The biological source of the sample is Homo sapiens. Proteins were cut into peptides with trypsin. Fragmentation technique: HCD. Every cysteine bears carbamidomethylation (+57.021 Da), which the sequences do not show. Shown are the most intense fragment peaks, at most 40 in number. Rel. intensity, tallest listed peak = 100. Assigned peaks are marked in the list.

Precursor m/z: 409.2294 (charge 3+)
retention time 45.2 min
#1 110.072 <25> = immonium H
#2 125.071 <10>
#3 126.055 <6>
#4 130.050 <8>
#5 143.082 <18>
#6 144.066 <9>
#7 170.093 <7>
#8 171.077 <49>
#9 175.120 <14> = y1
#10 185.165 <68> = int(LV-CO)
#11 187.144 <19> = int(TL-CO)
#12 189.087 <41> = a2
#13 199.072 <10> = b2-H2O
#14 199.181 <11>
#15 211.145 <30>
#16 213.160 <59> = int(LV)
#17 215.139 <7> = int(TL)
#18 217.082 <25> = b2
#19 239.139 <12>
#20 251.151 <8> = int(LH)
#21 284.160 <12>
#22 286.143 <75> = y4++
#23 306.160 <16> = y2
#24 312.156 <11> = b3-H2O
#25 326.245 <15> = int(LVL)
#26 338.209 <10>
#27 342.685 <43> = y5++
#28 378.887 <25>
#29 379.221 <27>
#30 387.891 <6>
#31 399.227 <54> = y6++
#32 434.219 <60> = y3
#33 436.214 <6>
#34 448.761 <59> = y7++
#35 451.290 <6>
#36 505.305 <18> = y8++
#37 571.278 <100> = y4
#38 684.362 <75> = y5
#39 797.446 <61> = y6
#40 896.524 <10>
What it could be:
* N[+0.9840]TLVLLHQMR | 99%
Modifications: deamidation on N1
Protein: Interferon omega-1 (IFNW1, P05000)
Position in protein: 36-45
Observed mass: 1224.666 Da
Residues the ladder does not order: N1-T2